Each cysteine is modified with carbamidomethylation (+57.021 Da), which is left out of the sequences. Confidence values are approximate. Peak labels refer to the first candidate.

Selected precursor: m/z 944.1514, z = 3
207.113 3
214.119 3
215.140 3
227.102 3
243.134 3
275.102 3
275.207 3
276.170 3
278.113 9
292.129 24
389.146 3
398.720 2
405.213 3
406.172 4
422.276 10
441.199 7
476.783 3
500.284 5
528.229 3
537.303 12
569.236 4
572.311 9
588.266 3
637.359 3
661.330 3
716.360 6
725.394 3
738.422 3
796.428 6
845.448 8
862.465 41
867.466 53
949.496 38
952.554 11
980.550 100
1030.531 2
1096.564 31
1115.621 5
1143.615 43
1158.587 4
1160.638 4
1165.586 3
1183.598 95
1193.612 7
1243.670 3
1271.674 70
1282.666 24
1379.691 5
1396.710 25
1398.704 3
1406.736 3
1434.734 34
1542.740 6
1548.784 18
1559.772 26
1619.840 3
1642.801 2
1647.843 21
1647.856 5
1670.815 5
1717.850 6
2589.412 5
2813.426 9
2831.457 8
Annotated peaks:
b9 980.550
y10 1183.598
b11 1271.674
b8 867.466
b10 1143.615
y7 862.465
y8 949.496
b12 1434.734
y9 1096.564
y13 1559.772
y12 1396.710
int. YQ 292.129
y11 1282.666
b14 1647.843
b13 1548.784
y4 537.303
a9 952.554
y3 422.276
int. YN 278.113
b10^2 572.311
y7-NH3 845.448
int. PEVD 441.199
b7 796.428
int. PEVDFK 716.360
b15-NH3 1717.850
y13-NH3 1542.740
a10 1115.621
y14-NH3 1670.815
b4 500.284
y12-NH3 1379.691
int. YQYN 569.236
int. QYN 406.172
int. PE 227.102
int. NV 214.119
a12 1406.736
int. IYQ 405.213
y2 275.207
y10-H2O 1165.586
int. PEVDF 588.266
a11 1243.670
b2 243.134
a2 215.140
b6 725.394
int. FK 276.170
b7^2 398.720
Top candidate: LETRPQAAIYQYNVSFSPEVDFKK (99%)
PTMs: none | Elemental formula: C130H196N32O39 | Mass error: -0.5 ppm | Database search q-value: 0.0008 | Observed mass: 2829.432 Da | Order taken from the database: L1-E2, T3-R4, P5-Q6, P18-V20

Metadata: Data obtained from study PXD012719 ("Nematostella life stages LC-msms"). Biological source: Nematostella vectensis. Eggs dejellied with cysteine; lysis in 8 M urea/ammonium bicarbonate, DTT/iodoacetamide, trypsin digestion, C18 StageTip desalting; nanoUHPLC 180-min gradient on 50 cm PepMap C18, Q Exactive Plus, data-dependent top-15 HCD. Digestion was done with trypsin. Where isotope peaks gave a fragment's charge, it was converted to its singly charged m/z.